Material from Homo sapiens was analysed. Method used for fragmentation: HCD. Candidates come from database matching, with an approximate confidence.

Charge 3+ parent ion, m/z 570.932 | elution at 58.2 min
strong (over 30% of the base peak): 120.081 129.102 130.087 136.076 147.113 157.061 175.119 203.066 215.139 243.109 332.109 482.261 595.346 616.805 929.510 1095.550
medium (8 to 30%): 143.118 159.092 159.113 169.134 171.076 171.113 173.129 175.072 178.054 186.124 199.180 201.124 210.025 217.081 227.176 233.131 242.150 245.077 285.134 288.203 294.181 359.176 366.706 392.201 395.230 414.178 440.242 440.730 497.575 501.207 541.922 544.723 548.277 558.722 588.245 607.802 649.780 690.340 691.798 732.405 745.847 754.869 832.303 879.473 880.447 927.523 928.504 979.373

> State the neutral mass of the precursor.
1709.774 Da, where the mass equals 3 times (m/z − 1.00728).

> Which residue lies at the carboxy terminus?
That is lysine (K).

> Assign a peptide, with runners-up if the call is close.
- SDEFHSEFHLSTFK (confidence 99%)

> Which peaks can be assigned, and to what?
immonium F = 120.081, y1-H2O = 129.102, y1-NH3 = 130.087, y1 = 147.113, internal LS-CO = 173.129, a2 = 175.072, internal LS = 201.124, b2 = 203.066, internal SE = 217.081, internal DE = 245.077, internal FH = 285.134, y2 = 294.181, b3 = 332.109, y6++ = 366.706, y3 = 395.230, internal EFH = 414.178, y7++ = 440.242, y4 = 482.261, internal EFHS = 501.207, y13+++ = 541.922, y9++ = 548.277, b9++ = 558.722, y5 = 595.346, y10-H2O++ = 607.802, y10++ = 616.805, b11-H2O++ = 649.780, y11++ = 690.340, y6 = 732.405, y12++ = 754.869, b7 = 832.303, y7 = 879.473, b8 = 979.373, y9 = 1095.550